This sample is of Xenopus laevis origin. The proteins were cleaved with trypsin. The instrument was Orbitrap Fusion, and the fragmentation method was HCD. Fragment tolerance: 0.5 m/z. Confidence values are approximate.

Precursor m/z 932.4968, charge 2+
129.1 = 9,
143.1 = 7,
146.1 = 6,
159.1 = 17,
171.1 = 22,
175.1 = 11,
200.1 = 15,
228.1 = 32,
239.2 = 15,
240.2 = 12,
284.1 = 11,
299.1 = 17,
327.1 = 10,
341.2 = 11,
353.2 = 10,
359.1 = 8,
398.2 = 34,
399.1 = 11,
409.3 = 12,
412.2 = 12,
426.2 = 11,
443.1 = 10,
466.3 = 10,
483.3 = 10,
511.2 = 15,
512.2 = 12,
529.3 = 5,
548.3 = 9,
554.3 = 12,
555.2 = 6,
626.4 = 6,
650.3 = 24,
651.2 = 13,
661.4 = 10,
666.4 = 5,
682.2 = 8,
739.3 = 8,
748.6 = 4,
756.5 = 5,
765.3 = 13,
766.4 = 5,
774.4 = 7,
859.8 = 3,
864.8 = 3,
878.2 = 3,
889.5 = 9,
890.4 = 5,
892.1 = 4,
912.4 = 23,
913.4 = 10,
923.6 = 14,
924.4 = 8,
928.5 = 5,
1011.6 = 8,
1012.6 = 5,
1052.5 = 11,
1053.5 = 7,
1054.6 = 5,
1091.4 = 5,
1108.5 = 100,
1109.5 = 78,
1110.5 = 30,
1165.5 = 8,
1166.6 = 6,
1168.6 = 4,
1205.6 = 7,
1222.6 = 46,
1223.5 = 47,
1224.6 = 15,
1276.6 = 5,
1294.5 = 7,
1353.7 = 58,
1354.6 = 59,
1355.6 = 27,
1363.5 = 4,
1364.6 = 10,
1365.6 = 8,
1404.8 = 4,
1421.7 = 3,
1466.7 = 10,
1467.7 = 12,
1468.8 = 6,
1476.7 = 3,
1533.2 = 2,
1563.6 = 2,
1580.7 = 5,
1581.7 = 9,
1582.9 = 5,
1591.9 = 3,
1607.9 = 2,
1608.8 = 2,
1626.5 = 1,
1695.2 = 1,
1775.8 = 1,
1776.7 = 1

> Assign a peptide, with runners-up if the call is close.
- VALNIMNPVFDQLSFR: 99%

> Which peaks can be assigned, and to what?
1108.5 y9, 1109.5 y9 isotope, 1354.6 y11 isotope, 1353.7 y11, 1222.6 y10, 398.2 b4, 650.3 y5, 912.4 y7, 171.1 b2, 511.2 b5, 923.6 p-H2O++, 765.3 y6, 651.2 y5 isotope, 409.3 y3, 399.1 b4 isotope, 175.1 y1, 284.1 b3, 483.3 a5, 913.4 y7 isotope, 1466.7 y12, 1011.6 y8, 739.3 b7-NH3, 143.1 a2, 1205.6 y10-NH3, 756.5 b7, 766.4 y6 isotope, 1091.4 y9-NH3, 1012.6 y8 isotope, 1580.7 y13

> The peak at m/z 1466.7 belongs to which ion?
At m/z 1466.7 the ion is y12, which denotes the last 12 residues (IMNPVFDQLSFR), charge 1+.

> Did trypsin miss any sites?
Zero missed sites.